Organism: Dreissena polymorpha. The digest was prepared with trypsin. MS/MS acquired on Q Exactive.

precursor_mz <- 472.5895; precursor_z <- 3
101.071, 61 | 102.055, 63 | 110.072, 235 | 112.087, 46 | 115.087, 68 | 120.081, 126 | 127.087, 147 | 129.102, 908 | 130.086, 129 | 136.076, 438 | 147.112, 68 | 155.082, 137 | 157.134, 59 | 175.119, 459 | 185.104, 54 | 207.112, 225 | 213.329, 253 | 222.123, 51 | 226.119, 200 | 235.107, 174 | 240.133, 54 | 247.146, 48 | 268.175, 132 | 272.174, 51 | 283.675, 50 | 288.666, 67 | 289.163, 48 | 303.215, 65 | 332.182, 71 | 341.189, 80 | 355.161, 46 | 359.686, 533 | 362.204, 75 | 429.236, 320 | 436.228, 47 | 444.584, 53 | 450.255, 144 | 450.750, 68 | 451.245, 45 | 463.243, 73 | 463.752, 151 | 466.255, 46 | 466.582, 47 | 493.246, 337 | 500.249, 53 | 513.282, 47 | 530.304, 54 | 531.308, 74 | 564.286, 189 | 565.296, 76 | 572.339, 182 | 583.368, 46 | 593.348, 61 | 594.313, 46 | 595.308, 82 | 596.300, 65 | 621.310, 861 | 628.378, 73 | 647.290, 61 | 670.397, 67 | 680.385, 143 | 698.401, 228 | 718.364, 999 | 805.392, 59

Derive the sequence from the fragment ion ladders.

Precursor m/z 472.5895 at 3+ works out to 1414.747 Da neutral mass.

y ions read from the C-terminal end; the starting point is water plus a proton (19.018):
y1 175.119: +156.101 = R
y2 289.163: +114.044 = N
y3 436.228: +147.065 = F
y4 493.246: +57.018 = G
y5 564.286: +71.040 = A
y6 621.310: +57.024 = G
y7 718.364: +97.054 = P
y8 805.392: +87.028 = S
Step from the final y ion to the whole peptide (MH+): 610.36 = a gap of unknown composition

Together the steps give [610.36 Da]SPGAGFNR, with each open stretch written as its mass.

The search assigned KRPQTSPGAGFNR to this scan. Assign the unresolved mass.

610.36 Da is KRPQT, whose residues add up to 610.355.
Calculated mass 1414.743 Da; observed 1414.747 Da.

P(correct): 99%
Ions assigned: 101.071 -> immonium Q; 112.087 -> immonium R-NH3; 120.081 -> immonium F; 127.087 -> internal PG-CO; 155.082 -> internal PG; 175.119 -> y1; 226.119 -> internal PQ; 247.146 -> b4-NH3++; 268.175 -> b2-NH3; 289.163 -> y2; 341.189 -> b6-NH3++; 359.686 -> y7++; 436.228 -> y3; 466.582 -> precursor-H2O+++; 493.246 -> y4; 564.286 -> y5; 593.348 -> b5-H2O; 621.310 -> y6; 670.397 -> a6; 680.385 -> b6-H2O; 698.401 -> b6; 718.364 -> y7; 805.392 -> y8